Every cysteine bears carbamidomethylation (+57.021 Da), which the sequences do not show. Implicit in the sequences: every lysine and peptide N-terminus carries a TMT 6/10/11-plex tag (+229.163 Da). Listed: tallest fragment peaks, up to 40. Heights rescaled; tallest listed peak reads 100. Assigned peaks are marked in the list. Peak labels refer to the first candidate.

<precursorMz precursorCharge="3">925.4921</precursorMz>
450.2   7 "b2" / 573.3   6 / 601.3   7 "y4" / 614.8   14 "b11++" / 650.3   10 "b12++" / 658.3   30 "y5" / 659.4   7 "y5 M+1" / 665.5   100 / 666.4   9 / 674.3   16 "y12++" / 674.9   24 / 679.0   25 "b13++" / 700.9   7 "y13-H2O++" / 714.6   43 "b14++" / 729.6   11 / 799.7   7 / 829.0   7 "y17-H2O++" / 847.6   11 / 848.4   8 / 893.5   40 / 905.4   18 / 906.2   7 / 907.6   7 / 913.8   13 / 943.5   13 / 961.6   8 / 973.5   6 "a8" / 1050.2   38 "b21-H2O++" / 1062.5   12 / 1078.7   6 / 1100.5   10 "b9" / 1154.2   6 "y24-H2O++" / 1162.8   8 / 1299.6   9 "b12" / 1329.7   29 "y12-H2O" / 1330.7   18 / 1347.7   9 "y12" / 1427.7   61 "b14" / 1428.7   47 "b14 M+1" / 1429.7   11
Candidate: GYP(+15.99)GNIGPVGAAGAP(+15.99)GP(+15.99)HGP(+15.99)VGPAGK
Reliability: 25%
Lower-ranked matches: GYP(+15.99)GNIGPVGAAGAP(+15.99)GPHGP(+15.99)VGP(+15.99)AGK (10%)

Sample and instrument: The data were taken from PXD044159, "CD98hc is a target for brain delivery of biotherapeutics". The sample derives from Homo sapiens. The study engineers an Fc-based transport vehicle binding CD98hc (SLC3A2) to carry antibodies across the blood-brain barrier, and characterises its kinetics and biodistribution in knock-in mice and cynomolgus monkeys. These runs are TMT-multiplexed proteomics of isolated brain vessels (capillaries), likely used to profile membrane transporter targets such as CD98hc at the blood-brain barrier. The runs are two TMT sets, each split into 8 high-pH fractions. The digestion used trypsin. Spectra were recorded on Orbitrap Fusion using CID fragmentation. Fragments were measured at unit resolution, so match them within 0.5 m/z.